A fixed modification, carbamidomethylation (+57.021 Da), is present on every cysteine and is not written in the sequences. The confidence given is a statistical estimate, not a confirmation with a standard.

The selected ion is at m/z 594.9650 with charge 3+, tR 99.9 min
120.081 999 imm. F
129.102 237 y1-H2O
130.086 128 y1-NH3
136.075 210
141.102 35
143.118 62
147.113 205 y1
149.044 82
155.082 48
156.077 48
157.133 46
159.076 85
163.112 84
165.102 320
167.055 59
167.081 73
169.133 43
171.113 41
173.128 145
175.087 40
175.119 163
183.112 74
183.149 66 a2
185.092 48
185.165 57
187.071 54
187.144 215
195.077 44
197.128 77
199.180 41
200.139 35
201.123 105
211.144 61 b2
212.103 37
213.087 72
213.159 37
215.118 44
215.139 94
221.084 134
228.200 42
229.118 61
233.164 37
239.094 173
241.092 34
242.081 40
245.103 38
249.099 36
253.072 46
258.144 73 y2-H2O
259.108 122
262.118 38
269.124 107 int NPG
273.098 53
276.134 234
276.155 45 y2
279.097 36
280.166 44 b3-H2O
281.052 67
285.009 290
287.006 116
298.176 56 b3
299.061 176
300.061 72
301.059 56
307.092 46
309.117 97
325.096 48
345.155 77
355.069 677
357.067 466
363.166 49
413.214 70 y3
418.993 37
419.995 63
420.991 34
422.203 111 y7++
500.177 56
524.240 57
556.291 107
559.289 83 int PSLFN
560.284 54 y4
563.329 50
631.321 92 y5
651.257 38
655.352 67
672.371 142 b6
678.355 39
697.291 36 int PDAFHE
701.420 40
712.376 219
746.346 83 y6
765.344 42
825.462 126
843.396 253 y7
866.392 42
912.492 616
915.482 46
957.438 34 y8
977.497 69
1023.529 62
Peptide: LPSLFNPGNPDAFHEK
Match confidence: confident, 99%
Modifications: none
Formula: C82H119N21O24
Theoretical neutral mass: 1781.8737 Da
Error: -0.3 ppm
Bond coverage: 11 of 15
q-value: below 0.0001
Protein's organism: Homo sapiens
Neutral mass: 1781.873 Da

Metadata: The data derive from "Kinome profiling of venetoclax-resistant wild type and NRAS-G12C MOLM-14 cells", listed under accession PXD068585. Sampled organism(s): Homo sapiens. Conditions of this sample: strain: MOLM-14; material: cells; genotype: NRAS G12C; extract: multiplexed kinase inhibitor bead enrichment. Protease: trypsin. MS instrument: Q Exactive HF | fragmentation: HCD.